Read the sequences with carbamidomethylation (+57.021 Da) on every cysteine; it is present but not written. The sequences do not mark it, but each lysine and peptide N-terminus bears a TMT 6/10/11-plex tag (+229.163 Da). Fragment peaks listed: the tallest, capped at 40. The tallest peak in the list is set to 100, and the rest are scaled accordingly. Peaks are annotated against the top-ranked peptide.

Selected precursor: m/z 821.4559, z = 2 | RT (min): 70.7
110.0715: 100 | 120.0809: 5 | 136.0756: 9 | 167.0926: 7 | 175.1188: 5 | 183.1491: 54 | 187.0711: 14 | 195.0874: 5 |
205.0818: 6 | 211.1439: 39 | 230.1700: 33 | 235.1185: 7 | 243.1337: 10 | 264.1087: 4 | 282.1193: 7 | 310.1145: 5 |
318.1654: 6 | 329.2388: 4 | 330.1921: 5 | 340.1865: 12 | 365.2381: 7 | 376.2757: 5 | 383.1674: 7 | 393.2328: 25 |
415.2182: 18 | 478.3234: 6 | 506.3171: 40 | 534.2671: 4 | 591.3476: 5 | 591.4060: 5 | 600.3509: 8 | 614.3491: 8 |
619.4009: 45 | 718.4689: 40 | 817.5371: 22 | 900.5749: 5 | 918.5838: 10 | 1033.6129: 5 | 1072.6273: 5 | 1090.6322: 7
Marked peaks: 205.0818 y2, 318.1654 y3, 415.2182 y4, 393.2328 b1, 506.3171 b2, 619.4009 b3, 718.4689 b4, 817.5371 b5, 918.5838 b6, 1033.6129 b7, 1090.6322 b8, 614.3491 b9^2+, 187.0711 y2-H2O, 534.2671 y5-H2O, 900.5749 b6-H2O, 1072.6273 b8-H2O, 365.2381 a1, 478.3234 a2, 591.4060 a3, 167.0926 internal GH-CO, 183.1491 internal PL-CO, 195.0874 internal GH, 211.1439 internal PL, 235.1185 internal HP, 243.1337 internal LE, 310.1145 internal DGH, 340.1865 internal PLE, 110.0715 H immonium, 136.0756 Y immonium, 230.1700 intact tag
Plausible peptides:
  YLIVVTDGHPLEG, firm, 99%
Modifications: only the fixed ones
Elemental formula: C73[13C]4H121N16[15N]O22
Share of listed intensity explained: 91%
Source protein: Collagen alpha-1(VI) chain (COL6A1, P12109)
Organism: Homo sapiens
Measured neutral mass: 1640.897 Da
Termini: one end was not made by the enzyme
Stretches of unproven order: E12-G13

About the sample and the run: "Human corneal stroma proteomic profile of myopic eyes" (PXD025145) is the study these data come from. The sample analysed here came from Homo sapiens. Conditions of this sample: run type: fraction series; material: corneal stroma tissue (surgical lenticule); clinical group: myopia; tmt channels: low myopia (3 pools) and high myopia (3 pools); fraction: fraction 5. Protease used: trypsin. Instrument and fragmentation method: Q Exactive, HCD.